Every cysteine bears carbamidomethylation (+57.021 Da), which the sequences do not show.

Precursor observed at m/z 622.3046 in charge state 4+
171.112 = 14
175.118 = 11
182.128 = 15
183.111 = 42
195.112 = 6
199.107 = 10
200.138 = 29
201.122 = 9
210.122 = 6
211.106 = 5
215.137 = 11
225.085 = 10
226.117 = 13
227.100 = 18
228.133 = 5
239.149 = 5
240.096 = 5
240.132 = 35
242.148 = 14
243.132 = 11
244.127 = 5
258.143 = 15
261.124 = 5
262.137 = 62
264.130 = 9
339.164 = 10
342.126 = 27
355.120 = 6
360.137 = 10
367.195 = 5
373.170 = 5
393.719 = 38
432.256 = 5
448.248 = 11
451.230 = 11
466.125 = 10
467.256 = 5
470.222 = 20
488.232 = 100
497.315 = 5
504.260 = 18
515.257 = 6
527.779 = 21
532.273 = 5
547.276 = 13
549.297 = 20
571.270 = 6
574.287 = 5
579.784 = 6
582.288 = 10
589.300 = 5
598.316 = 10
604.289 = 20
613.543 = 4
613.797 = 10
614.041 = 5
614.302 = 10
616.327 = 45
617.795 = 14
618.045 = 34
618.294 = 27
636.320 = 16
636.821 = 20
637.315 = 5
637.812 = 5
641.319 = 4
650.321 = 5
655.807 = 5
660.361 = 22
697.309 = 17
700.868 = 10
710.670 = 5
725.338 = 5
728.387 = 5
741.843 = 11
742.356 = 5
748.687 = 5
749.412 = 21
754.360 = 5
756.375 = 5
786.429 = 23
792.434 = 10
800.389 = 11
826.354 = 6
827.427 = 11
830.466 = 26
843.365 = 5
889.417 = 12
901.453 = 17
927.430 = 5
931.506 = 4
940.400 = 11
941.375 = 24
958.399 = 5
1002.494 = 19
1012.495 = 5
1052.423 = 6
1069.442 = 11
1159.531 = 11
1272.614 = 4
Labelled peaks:
171.112,internal GI
199.107,internal PE-CO
200.138,a2+
210.122,b2-H2O+
211.106,b2-NH3+
215.137,internal IE-CO
227.100,internal PE
228.133,b2+
240.132,internal EK-H2O
243.132,internal IE
244.127,y2-H2O+
258.143,internal EK
262.137,y2+
339.164,b3-H2O+
342.126,internal PED
373.170,y3-H2O+
393.719,y7++
451.230,y8++
470.222,y4-H2O+
488.232,y4+
515.257,y9++
571.270,y10-NH3++
579.784,y10++
582.288,b5-NH3+
598.316,y5-H2O+
616.327,y5+
617.795,prec-NH3++++
618.045,prec-NH3++++ isotope
618.294,prec-NH3++++ 2nd isotope
636.320,y11++
636.821,y11++ isotope
655.807,b11-NH3++
697.309,b6-NH3+
786.429,y7+
826.354,b7-NH3+
901.453,y8+
940.400,b8-H2O+
941.375,b8-NH3+
958.399,b8+
1012.495,y9-NH3+
1069.442,b9-NH3+
Call: QVEKNDEDQKIEQDGIKPEDK as its M+1 isotope - likely, 75%; or QVEKNDEDQKIEQ[Deamidated]DGIKPEDK - unlikely, 10%
A deamidated peptide is hard to tell from a heavier isotope of the unmodified one.
From protein: Neuromodulin (GAP43, H9EVC8)
Location: 10-30
Organism: Macaca mulatta

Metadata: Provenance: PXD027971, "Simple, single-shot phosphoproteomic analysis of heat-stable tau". Species listed for the study: Macaca mulatta and Rattus norvegicus. Recorded for this sample: material: dorsolateral prefrontal cortex; time: 15.5 years of age; age group: young; extract: heat-stable fraction, TiO2 phosphopeptide enrichment. For digestion, trypsin was used. Instrument used: Q Exactive.